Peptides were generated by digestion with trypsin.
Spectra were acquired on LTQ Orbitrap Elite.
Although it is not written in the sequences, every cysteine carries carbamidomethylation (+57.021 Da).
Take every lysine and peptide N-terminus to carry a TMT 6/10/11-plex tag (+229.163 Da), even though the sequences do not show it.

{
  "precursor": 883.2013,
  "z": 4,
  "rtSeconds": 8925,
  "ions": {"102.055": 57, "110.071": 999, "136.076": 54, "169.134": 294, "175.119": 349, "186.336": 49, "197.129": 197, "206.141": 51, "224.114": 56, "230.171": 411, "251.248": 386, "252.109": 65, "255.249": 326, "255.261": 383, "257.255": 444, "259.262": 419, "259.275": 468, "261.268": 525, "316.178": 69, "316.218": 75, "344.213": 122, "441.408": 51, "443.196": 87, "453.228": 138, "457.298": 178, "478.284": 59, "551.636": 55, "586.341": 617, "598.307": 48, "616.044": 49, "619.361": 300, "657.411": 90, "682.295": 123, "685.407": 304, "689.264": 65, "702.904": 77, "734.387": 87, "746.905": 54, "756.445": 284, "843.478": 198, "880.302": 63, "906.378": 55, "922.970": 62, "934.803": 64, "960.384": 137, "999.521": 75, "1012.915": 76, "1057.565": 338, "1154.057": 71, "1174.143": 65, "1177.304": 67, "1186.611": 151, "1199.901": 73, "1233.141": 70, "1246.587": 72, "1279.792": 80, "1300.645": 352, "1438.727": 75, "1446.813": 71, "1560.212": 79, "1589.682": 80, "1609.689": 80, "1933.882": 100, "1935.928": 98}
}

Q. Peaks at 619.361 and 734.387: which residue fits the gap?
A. The difference is 115.026, which corresponds to aspartate (D), residue mass 115.027.

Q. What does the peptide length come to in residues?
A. 27 residues.

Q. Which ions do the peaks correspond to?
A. 175.119 = y1 | 619.361 = y5 | 734.387 = y6 | 702.904 = y10²⁺ | 344.213 = b1 | 457.298 = b2 | 586.341 = b3 | 685.407 = b4 | 756.445 = b5 | 843.478 = b6 | 1057.565 = b8 | 1186.611 = b9 | 316.218 = a1 | 657.411 = a4 | 443.196 = internal-PVMD | 689.264 = internal-PVMDMD | 102.055 = immonium E | 110.071 = immonium H | 230.171 = cleaved tag

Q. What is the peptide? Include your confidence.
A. NLEVASVDENHPVMDMDLAEKDMTLVR
Estimated probability: 0.99
Runners-up: none close